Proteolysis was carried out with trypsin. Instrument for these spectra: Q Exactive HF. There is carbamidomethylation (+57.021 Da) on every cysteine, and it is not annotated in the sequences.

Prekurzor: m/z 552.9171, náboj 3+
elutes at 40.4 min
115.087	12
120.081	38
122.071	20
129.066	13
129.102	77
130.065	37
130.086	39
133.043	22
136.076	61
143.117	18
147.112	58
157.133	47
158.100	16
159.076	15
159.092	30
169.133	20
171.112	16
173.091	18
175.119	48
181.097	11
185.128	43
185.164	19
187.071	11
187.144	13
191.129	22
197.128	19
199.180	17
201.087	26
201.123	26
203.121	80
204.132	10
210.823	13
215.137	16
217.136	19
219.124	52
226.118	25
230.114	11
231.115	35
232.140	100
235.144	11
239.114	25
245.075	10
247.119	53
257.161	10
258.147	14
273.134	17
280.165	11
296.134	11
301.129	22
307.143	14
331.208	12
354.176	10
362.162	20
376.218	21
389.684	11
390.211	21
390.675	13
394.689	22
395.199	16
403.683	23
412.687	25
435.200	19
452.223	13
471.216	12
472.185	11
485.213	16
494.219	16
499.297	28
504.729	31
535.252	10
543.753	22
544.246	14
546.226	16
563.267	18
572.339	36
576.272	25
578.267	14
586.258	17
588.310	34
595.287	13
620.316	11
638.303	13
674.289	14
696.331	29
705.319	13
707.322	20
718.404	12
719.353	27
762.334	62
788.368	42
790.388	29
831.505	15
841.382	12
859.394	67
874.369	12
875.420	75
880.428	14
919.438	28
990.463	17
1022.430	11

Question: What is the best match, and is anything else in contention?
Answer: THGVGWCAPQQGACK
Confidence in the match: 99%

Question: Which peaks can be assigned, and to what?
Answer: 147.112 is y1 | 307.143 is y2 | 435.200 is y4 | 788.368 is y7 | 394.689 is y7++ | 239.114 is b2 | 296.134 is b3 | 395.199 is b4 | 452.223 is b5 | 638.303 is b6 | 129.102 is y1-H2O | 130.086 is y1-NH3 | 546.226 is y5-NH3 | 674.289 is y6-NH3 | 133.043 is Imm-C(cam) | 159.092 is Imm-W

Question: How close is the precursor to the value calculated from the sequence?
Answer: -0.1 ppm, based on a calculated m/z of 552.9172.

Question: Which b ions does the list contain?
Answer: b2, b3, b4, b5 and b6.

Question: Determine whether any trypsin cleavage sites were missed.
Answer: No missed cleavages.